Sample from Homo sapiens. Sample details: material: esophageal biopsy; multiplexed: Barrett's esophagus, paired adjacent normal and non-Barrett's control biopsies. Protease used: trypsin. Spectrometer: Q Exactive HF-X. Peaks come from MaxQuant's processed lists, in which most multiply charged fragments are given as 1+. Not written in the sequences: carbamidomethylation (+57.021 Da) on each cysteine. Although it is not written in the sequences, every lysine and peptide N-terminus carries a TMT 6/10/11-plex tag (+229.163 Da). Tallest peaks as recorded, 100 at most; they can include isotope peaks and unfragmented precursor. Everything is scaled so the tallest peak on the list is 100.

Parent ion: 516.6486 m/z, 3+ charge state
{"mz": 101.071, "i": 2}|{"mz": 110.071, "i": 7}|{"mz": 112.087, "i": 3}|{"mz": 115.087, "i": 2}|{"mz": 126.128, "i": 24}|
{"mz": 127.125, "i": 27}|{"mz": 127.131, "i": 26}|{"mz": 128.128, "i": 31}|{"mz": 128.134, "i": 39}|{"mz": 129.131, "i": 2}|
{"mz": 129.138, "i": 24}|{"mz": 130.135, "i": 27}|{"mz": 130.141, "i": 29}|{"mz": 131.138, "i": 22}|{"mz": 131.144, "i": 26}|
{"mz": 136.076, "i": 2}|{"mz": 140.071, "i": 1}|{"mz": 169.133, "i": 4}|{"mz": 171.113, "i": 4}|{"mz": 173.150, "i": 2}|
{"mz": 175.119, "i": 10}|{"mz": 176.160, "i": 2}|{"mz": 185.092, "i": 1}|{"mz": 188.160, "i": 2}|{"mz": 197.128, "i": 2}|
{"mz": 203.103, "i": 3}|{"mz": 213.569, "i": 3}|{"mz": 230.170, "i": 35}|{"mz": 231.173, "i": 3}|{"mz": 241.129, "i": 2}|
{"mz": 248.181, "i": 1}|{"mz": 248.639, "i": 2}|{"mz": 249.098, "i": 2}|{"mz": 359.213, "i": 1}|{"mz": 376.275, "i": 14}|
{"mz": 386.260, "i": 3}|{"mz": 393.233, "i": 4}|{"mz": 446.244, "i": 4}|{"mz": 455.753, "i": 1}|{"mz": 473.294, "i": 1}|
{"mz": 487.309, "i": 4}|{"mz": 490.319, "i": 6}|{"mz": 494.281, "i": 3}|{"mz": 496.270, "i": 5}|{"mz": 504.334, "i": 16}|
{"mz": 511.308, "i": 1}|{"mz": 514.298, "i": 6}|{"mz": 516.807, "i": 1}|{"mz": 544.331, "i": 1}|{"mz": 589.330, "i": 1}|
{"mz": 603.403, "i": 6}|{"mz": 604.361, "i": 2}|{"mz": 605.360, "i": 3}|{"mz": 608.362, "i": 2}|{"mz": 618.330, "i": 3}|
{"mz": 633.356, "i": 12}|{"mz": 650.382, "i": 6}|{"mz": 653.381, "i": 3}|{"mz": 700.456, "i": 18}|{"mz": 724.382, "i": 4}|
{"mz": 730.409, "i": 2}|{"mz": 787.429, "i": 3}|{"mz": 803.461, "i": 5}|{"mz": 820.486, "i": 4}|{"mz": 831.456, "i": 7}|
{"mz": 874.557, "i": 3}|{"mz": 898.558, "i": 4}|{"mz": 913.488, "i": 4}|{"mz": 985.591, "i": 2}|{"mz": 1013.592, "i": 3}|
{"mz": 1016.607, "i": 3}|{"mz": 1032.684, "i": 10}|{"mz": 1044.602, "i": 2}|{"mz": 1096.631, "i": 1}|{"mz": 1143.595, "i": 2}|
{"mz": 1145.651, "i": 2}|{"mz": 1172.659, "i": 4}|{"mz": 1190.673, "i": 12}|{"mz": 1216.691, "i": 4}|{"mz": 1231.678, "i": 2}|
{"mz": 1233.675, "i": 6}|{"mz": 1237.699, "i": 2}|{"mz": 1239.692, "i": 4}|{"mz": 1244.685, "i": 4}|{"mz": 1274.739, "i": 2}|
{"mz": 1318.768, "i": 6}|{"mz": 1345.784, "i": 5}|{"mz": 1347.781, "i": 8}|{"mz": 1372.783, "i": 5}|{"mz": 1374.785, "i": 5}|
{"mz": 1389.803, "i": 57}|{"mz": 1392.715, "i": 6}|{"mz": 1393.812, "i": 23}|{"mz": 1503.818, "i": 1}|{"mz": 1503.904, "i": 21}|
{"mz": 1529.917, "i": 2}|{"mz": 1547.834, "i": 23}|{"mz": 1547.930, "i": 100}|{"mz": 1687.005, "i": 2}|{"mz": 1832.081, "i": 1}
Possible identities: {"YTRPTPVQK": 0.99}
Modifications: only the fixed ones; Chemical formula: C65[13C]8H120N16[15N]2O18; Monoisotopic mass: 1546.9237 Da; Matched intensity: 61%; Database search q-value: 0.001; Order not shown by the fragments: P4-T5
Identified fragments: 101.071 (imm. Q), 112.087 (imm. R-NH3), 126.128 (reporter ion), 127.125 (reporter ion), 127.131 (reporter ion), 128.128 (reporter ion), 128.134 (reporter ion), 129.131 (reporter ion), 129.138 (reporter ion), 130.135 (reporter ion), 130.141 (reporter ion), 131.138 (reporter ion), 131.144 (reporter ion), 136.076 (imm. Y), 230.170 (intact tag), 231.173 (intact tag+i), 376.275 (y1), 393.233 (b1), 487.309 (y2-NH3), 494.281 (b2), 504.334 (y2), 603.403 (y3), 633.356 (b3-NH3), 650.382 (b3), 700.456 (y4), 730.409 (b4-NH3), 831.456 (b5-NH3), 898.558 (y6), 1016.607 (a7), 1044.602 (b7), 1172.659 (b8), 1547.930 (parent)